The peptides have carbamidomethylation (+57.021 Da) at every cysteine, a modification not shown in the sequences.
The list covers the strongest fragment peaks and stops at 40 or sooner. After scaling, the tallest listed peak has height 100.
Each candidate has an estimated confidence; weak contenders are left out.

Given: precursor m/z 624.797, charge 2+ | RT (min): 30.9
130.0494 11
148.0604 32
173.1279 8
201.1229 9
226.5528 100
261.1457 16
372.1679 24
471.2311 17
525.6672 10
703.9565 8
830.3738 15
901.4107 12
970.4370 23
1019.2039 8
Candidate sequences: {"FSHVSTGGGASLE": 0.99}
Calculated mass: 1247.5782 Da
Explained intensity: 57%
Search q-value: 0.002
Protein: Phosphoglycerate kinase (pgk, A0A1M7T5Y9)
Peak assignments: 148.06 (y1+); 261.15 (y2+); 372.17 (b3+); 471.23 (b4+); 830.37 (b9+); 901.41 (b10+); 130.05 (y1-H2O+); 970.44 (b11-H2O+); 173.13 (internal SL-CO); 201.12 (internal SL)

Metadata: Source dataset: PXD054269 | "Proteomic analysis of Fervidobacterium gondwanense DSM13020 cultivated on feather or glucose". The material is from Fervidobacterium gondwanense DSM 13020. The study asks which enzymes thermophilic Fervidobacterium strains use to degrade feather keratin, comparing cells grown on chicken feather or glucose as sole carbon source. This dataset covers the non-keratinolytic strain F. gondwanense DSM 13020, used as a negative control, with both cellular proteome and exoproteome analysed by label-free shotgun proteomics. Proteins extracted by bead-beating, short SDS-PAGE migration, single band excised, cysteine alkylation, trypsin digestion; peptides analysed on Orbitrap Exploris 480 in data-dependent mode; spectral counting quantification. Recorded for this sample: strain: DSM 13020; genome: CP126501. Digestion was done with trypsin. Instrument of acquisition: Orbitrap Exploris 480.